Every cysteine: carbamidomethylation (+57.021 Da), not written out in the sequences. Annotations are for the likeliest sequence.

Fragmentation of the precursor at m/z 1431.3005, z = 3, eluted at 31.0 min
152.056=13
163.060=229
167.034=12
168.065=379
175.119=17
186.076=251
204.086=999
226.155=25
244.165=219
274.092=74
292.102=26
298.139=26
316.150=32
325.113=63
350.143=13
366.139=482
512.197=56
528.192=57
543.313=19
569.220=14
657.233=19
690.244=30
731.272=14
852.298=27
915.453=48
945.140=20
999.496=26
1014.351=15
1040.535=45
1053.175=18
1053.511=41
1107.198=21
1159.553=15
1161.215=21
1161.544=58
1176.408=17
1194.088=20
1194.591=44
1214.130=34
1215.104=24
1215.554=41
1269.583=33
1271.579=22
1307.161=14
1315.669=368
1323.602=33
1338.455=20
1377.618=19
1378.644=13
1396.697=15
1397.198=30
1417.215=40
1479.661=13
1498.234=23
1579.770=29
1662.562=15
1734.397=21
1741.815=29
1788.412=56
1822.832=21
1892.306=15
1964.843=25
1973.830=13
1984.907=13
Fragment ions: none made
Peptide call: none found

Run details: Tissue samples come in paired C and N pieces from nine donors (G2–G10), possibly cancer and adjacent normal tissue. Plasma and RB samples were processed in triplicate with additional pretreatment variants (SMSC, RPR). The proteins had been digested by trypsin. Acquired with HCD fragmentation.